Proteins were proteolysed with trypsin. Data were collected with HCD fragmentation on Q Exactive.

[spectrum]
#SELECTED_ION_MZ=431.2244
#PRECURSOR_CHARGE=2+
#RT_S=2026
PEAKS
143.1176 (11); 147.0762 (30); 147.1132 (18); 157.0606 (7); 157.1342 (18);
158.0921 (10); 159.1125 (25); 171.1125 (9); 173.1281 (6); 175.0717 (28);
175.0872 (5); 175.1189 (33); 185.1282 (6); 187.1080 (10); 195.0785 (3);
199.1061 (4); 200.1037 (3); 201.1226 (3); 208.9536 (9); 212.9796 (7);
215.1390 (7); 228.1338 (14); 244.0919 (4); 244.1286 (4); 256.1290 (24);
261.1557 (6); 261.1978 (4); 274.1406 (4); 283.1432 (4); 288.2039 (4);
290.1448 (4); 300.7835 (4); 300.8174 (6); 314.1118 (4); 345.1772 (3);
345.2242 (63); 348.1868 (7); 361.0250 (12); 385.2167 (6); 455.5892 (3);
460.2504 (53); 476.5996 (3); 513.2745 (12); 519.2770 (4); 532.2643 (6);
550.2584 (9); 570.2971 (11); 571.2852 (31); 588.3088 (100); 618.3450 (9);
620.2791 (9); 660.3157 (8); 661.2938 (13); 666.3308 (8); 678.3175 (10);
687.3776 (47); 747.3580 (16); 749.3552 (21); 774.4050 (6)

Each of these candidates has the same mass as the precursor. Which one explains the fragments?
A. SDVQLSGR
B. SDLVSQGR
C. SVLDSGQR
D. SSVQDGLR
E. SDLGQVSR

D fits best.

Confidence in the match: near certain, 99%
Ions assigned:
  588.3088 y5+
  345.2242 y3+
  460.2504 y4+
  687.3776 y6+
  175.1189 y1+
  571.2852 y5-NH3+
  147.0762 a2+
  175.0717 b2+
  159.1125 int. SV-CO
  256.1290 b3-H2O+
  228.1338 int. VQ
  143.1176 int. GL-CO
  570.2971 y5-H2O+
  158.0921 y1-NH3+
  187.1080 int. SV
  171.1125 int. GL
  157.0606 b2-H2O+
  774.4050 y7+
  274.1406 b3+
  244.0919 int. QD
  288.2039 y2+